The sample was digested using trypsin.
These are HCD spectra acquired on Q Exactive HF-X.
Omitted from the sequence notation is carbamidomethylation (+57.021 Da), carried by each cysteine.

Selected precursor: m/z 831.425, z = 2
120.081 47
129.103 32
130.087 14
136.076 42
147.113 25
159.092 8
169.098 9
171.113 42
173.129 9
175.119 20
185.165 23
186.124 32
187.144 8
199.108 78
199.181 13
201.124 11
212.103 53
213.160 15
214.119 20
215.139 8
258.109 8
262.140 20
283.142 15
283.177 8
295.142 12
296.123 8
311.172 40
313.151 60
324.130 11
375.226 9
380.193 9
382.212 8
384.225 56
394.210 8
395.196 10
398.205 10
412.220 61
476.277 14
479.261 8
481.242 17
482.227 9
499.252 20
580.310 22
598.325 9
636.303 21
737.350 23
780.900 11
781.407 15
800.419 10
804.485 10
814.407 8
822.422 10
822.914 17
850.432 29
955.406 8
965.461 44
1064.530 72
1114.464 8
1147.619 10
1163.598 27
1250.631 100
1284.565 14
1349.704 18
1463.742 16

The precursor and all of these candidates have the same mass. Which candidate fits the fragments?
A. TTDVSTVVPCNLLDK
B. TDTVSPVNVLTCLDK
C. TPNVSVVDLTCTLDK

C, that is, TPNVSVVDLTCTLDK. Matched b and y ion counts: 4 for A, 6 for B and 19 for C.

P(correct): 0.99
Marked peaks: 129.103 = y1-H2O; 130.087 = y1-NH3; 147.113 = y1; 171.113 = a2; 186.124 = int. NV-CO; 187.144 = int. LT-CO; 199.108 = b2; 212.103 = int. PN; 214.119 = int. NV; 215.139 = int. LT; 262.140 = y2; 295.142 = b3-H2O; 296.123 = b3-NH3; 311.172 = int. PNV; 313.151 = b3; 375.226 = y3; 384.225 = a4; 394.210 = b4-H2O; 395.196 = b4-NH3; 398.205 = int. PNVS; 412.220 = b4; 476.277 = y4; 481.242 = b5-H2O; 482.227 = b5-NH3; 499.252 = b5; 580.310 = b6-H2O; 598.325 = b6; 636.303 = y5; 737.350 = y6; 780.900 = y14++; 781.407 = y14++ isotope; 822.422 = prec-H2O++; 822.914 = prec-NH3++; 850.432 = y7; 965.461 = y8; 1064.530 = y9; 1163.598 = y10; 1250.631 = y11; 1349.704 = y12; 1463.742 = y13